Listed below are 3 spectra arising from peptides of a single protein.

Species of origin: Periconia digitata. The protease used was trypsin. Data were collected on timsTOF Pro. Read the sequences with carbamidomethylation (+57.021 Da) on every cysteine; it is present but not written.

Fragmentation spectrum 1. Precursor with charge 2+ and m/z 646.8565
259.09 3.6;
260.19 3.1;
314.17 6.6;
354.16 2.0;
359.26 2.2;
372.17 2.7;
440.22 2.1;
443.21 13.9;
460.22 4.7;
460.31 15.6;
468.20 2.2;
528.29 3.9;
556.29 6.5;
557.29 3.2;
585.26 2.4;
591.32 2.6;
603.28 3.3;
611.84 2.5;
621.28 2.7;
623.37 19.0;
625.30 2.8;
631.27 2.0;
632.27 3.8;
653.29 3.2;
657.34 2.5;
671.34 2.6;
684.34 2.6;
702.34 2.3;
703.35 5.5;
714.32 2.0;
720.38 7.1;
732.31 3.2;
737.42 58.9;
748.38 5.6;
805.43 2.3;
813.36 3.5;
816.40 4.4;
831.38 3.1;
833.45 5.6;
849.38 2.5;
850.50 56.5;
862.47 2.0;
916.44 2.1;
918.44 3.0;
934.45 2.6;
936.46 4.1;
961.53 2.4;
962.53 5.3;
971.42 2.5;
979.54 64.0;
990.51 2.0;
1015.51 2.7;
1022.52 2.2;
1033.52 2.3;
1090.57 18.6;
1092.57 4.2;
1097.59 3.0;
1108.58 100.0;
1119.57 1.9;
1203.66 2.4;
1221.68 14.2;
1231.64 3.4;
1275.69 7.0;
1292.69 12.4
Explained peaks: 359.26 is y3+; 460.31 is y4+; 623.37 is y5+; 737.42 is y6+; 850.50 is y7+; 979.54 is y8+; 1108.58 is y9+; 1221.68 is y10+; 314.17 is b3+; 443.21 is b4+; 556.29 is b5+; 934.45 is b8+; 1033.52 is b9+; 961.53 is y8-H2O+; 1090.57 is y9-H2O+; 1203.66 is y10-H2O+; 916.44 is b8-H2O+; 1015.51 is b9-H2O+; 372.17 is internal-LEE
Ranked matches:
- ALEELNYTVIK	very strong, 99%

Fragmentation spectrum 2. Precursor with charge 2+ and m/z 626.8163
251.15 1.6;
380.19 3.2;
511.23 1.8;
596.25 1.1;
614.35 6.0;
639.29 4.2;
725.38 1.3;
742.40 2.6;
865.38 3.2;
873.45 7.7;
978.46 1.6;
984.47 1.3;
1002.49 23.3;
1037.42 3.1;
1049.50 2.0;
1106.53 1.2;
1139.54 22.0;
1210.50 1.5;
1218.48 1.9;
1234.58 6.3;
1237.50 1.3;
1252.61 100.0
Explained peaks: 614.35 is y6+; 742.40 is y7+; 873.45 is y8+; 1002.49 is y9+; 1139.54 is y10+; 251.15 is b2+; 380.19 is b3+; 511.23 is b4+; 639.29 is b5+; 865.38 is b7+; 978.46 is b8+; 1049.50 is b9+; 1106.53 is b10+; 725.38 is y7-NH3+; 984.47 is y9-H2O+
Ranked matches:
- IHEMQPELAGK	very strong, 99%

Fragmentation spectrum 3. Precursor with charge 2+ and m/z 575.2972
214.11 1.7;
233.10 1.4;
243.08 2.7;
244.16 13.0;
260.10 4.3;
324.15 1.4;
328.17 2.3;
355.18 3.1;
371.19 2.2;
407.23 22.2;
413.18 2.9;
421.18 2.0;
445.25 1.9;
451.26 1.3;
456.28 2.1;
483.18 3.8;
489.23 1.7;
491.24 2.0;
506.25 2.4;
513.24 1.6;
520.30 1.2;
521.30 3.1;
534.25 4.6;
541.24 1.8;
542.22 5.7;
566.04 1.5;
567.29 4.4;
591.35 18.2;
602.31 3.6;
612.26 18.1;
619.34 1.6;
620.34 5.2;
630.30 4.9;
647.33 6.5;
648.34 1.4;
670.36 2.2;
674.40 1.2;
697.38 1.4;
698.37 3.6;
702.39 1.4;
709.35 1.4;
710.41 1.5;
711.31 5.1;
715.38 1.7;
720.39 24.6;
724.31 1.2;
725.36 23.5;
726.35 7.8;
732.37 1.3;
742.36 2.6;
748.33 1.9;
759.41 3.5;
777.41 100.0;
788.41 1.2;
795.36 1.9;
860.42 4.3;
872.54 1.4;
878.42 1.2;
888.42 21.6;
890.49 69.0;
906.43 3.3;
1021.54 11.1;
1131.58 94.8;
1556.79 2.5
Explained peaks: 244.16 is y2+; 407.23 is y3+; 520.30 is y4+; 591.35 is y5+; 720.39 is y6+; 777.41 is y7+; 890.49 is y8+; 1021.54 is y9+; 260.10 is b2+; 630.30 is b6+; 906.43 is b8+; 702.39 is y6-H2O+; 759.41 is y7-H2O+; 243.08 is b2-NH3+; 355.18 is b3-H2O+; 413.18 is b4-NH3+; 541.24 is b5-H2O+; 542.22 is b5-NH3+; 725.36 is b7-H2O+; 726.35 is b7-NH3+; 888.42 is b8-H2O+; 371.19 is internal-LGEA
Ranked matches:
- QMLGEALYPK	very strong, 99%

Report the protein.
Polyadenylate-binding protein (PDIGIT_LOCUS3702, A0A9W4U8A2).

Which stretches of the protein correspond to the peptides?
ALEELNYTVIK (107-117), QMLGEALYPK (670-679), IHEMQPELAGK (680-690).

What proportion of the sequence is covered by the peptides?
covered=32; length=749 residues; coverage=4%